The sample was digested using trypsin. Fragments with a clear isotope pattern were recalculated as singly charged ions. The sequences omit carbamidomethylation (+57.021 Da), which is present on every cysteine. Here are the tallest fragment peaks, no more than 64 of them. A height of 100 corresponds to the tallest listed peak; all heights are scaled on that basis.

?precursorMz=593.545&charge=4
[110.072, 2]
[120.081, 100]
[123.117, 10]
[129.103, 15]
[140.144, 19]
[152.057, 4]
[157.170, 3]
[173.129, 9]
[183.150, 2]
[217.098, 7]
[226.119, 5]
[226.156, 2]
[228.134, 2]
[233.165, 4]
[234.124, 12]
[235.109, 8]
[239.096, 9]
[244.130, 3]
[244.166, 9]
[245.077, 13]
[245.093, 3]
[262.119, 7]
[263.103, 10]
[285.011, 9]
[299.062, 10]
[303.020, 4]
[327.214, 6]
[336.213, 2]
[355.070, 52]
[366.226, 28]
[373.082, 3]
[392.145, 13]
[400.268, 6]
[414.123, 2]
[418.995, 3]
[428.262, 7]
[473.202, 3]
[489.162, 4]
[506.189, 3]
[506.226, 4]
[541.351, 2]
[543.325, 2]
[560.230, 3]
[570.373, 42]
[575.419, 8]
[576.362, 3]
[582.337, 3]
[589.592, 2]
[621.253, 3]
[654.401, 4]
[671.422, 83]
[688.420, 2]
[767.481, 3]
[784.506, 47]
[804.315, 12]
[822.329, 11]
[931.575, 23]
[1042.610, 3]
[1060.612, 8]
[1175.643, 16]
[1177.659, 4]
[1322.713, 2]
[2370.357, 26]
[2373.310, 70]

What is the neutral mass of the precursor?
(m/z − 1.00728) × 4 = 2370.151 Da.

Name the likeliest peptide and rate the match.
1. FDKDN(+0.98)GGSLNFDEFLTGLRPK (prob. 0.98)

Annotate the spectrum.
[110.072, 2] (n/a)
[120.081, 100] (Imm-F)
[123.117, 10] (n/a)
[129.103, 15] (y1-H2O+)
[140.144, 19] (n/a)
[152.057, 4] (n/a)
[157.170, 3] (n/a)
[173.129, 9] (n/a)
[183.150, 2] (n/a)
[217.098, 7] (n/a)
[226.119, 5] (n/a)
[226.156, 2] (y2-H2O+)
[228.134, 2] (int LN)
[233.165, 4] (n/a)
[234.124, 12] (int NF-CO)
[235.109, 8] (a2+)
[239.096, 9] (n/a)
[244.130, 3] (int DK)
[244.166, 9] (y2+)
[245.077, 13] (int DE)
[245.093, 3] (b2-H2O+)
[262.119, 7] (int NF)
[263.103, 10] (b2+)
[285.011, 9] (n/a)
[299.062, 10] (n/a)
[303.020, 4] (n/a)
[327.214, 6] (int GLR)
[336.213, 2] (y6++)
[355.070, 52] (n/a)
[366.226, 28] (n/a)
[373.082, 3] (n/a)
[392.145, 13] (int FDE)
[400.268, 6] (y3+)
[414.123, 2] (n/a)
[418.995, 3] (n/a)
[428.262, 7] (int TGLR)
[473.202, 3] (n/a)
[489.162, 4] (n/a)
[506.189, 3] (int NFDE)
[506.226, 4] (b4+)
[541.351, 2] (n/a)
[543.325, 2] (n/a)
[560.230, 3] (n/a)
[570.373, 42] (y5+)
[575.419, 8] (n/a)
[576.362, 3] (n/a)
[582.337, 3] (n/a)
[589.592, 2] (n/a)
[621.253, 3] (b5+)
[654.401, 4] (y6-NH3+)
[671.422, 83] (y6+)
[688.420, 2] (n/a)
[767.481, 3] (y7-NH3+)
[784.506, 47] (y7+)
[804.315, 12] (b8-H2O+)
[822.329, 11] (b8+)
[931.575, 23] (y8+)
[1042.610, 3] (y9-H2O+)
[1060.612, 8] (y9+)
[1175.643, 16] (y10+)
[1177.659, 4] (n/a)
[1322.713, 2] (y11+)
[2370.357, 26] (n/a)
[2373.310, 70] (n/a)

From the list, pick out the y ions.
y2, y3, y5, y6, y7, y8, y9, y10 and y11.

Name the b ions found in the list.
b2, b4, b5 and b8.

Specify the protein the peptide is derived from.
EF-hand domain-containing protein (A0A913X2K3), residues 85 to 105.

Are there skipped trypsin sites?
Missed after K3; count 1.